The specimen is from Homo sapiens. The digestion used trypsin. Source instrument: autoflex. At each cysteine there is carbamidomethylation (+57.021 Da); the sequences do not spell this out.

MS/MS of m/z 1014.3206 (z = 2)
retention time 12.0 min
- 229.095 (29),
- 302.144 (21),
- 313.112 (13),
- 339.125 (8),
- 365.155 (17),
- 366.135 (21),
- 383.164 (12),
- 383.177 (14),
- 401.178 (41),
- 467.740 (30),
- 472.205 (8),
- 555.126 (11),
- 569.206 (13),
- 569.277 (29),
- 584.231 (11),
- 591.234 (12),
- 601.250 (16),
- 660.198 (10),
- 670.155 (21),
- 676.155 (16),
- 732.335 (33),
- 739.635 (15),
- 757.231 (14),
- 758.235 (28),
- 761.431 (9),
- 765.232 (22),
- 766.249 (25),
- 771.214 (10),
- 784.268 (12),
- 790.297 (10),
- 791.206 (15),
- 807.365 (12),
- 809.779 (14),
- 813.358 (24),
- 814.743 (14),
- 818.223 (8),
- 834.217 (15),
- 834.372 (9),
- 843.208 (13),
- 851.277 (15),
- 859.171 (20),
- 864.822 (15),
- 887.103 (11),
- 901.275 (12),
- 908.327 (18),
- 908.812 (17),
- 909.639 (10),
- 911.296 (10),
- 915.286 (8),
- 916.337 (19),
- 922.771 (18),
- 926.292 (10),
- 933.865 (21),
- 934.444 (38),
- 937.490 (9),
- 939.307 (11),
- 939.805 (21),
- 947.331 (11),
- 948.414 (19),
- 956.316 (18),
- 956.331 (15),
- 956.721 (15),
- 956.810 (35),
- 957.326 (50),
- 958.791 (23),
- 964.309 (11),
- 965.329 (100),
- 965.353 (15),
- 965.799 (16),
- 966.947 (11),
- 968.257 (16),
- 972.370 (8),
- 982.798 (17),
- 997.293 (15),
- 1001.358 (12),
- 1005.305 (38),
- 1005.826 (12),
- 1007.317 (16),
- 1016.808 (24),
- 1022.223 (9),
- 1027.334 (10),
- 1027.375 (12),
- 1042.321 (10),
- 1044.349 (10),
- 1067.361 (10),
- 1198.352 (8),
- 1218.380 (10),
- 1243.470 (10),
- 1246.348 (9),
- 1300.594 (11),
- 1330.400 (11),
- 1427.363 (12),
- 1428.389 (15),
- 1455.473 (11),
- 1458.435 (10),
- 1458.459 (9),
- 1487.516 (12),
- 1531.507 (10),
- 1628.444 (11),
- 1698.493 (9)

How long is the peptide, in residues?
17 amino acid residues.

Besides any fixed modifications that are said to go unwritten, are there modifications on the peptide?
Yes, it bears phosphorylation on T7 and phosphorylation on S12.

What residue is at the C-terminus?
Arginine, R.

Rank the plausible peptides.
NNTAAET[Phospho]EDDES[Phospho]DGEDR - 99%

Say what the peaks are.
- 229.095: b2
- 302.144: a3
- 313.112: b3-NH3
- 383.164: b4-H2O
- 401.178: b4
- 584.231: b6-NH3
- 591.234: y5
- 601.250: b6
- 758.235: y6
- 765.232: b7-NH3
- 851.277: y15-H3PO4²⁺
- 908.327: y16-H3PO4²⁺
- 965.329: precursor-H3PO4²⁺
- 1005.305: precursor-H2O²⁺
- 1005.826: precursor-NH3²⁺
- 1427.363: y11
- 1458.459: y12-H3PO4
- 1698.493: y14

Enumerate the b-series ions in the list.
b2, b4 and b6.

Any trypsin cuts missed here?
Zero.